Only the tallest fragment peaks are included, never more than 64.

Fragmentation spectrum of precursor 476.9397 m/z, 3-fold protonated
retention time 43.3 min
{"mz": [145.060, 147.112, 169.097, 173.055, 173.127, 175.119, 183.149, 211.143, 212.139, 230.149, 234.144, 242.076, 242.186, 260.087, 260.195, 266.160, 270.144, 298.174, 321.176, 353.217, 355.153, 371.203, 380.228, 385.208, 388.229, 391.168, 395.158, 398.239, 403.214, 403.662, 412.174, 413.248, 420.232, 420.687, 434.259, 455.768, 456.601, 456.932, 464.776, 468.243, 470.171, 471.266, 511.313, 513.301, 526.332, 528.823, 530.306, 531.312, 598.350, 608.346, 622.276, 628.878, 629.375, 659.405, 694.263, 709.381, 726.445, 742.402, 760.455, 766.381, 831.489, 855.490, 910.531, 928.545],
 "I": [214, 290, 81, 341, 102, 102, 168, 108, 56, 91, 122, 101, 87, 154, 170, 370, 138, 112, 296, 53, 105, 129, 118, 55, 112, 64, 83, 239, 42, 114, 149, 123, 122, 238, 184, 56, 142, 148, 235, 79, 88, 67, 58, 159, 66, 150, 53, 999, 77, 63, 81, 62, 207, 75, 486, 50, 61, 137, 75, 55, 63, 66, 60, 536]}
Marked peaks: 147.112 is y1 +K, 234.144 is y2 +S, 321.176 is y3 +S, 434.259 is y4 +L, 531.312 is y5 +P, 266.160 is y5 2+, 659.405 is y6 +K, 760.455 is y7 +T, 831.489 is y8 +A, 928.545 is y9 +P, 464.776 is y9 2+, 528.823 is y10 2+ +K, 628.878 is y12 2+ +SL, 173.055 is b1 +(+43.01)-E, 260.087 is b2 +S, 513.301 is y5-H2O, 910.531 is y9-H2O, 455.768 is y9-H2O 2+, 242.076 is b2-H2O, 145.060 is a1, 471.266 is precursor-NH3 3+, 169.097 is internal-PA, 183.149 is internal-PL-CO, 211.143 is internal-PL, 212.139 is internal-TK-H2O, 230.149 is internal-TK, 242.186 is internal-LK, 270.144 is internal-PAT, 298.174 is internal-PLS, 385.208 is internal-PLSS, 398.239 is internal-KPAT
Candidates:
- (+43.01)-ESLKPATKPLSSK 90%
PTMs: carbamylation on the N-terminus | Theoretical neutral mass: 1427.7984 Da | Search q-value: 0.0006 | Protein: Microtubule-associated protein 1B (Map1b, P15205) | Protein's organism: Rattus norvegicus | Precursor neutral mass: 1427.797 Da | Order not shown by the fragments: none

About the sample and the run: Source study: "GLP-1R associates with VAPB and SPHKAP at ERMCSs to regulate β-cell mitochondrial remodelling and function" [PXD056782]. The sample was taken from Rattus norvegicus. Proteolysis: trypsin. Mass spectrometer Q Exactive, fragmentation HCD.